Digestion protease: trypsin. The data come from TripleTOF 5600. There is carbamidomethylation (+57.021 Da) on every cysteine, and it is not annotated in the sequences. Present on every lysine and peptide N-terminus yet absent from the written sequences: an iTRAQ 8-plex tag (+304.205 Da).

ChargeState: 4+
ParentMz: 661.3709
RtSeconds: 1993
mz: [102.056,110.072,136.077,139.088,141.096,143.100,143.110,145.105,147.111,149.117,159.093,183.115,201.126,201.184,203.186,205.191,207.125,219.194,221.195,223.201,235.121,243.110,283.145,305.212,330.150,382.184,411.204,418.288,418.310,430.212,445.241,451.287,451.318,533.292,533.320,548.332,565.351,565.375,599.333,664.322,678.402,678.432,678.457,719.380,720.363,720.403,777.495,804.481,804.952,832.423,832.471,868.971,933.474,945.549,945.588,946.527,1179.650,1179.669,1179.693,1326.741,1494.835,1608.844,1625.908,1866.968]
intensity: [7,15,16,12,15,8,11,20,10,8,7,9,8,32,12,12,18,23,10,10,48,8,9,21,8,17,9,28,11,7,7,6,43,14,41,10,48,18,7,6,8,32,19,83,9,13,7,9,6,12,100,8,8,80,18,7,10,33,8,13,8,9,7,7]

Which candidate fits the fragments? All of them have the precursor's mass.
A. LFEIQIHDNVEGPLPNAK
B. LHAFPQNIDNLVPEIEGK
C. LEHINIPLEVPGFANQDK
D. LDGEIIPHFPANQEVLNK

Select D (LDGEIIPHFPANQEVLNK). How many b and y ions match? 3 for A, 2 for B, 2 for C and 15 for D.

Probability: 99%
Marked peaks:
imm(E) 102.056
imm(H) 110.072
int(PH-CO) 207.125
int(PH) 235.121
int(NQ) 243.110
whole tag 305.212
int(PHF) 382.184
b1+ 418.288
y1+ 451.318
b2+ 533.320
y2-NH3+ 548.332
y2+ 565.351
int(PHFPAN) 664.322
y3+ 678.457
b4+ 719.380
a5+ 804.481
b12++ 804.952
b5+ 832.471
b13++ 868.971
b14++ 933.474
b6+ 945.549
b8+ 1179.669
b9+ 1326.741
b11+ 1494.835
b12+ 1608.844